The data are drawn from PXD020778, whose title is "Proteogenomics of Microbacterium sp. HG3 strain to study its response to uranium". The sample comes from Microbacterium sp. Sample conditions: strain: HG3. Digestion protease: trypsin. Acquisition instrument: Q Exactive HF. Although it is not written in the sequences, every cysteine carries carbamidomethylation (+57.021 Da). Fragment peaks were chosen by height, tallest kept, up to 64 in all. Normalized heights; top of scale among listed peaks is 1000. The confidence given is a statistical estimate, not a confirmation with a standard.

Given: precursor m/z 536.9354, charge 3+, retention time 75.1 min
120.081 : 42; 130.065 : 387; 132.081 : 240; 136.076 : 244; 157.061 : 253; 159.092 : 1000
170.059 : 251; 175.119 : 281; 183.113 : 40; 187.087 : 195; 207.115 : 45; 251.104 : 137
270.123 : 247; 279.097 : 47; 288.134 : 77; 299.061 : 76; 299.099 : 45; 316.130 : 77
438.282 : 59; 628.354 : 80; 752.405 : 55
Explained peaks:
* 175.119 = y1 +R
* 316.130 = b2 +EW
* 628.354 = y5-NH3
* 288.134 = a2
* 136.076 = imm. Y
* 159.092 = imm. W
Best hit: EWWEAYVTVNRR
Assignment confidence: 60%
Alternatives: something unlisted (prob. 40%)
Precursor neutral mass: 1607.784 Da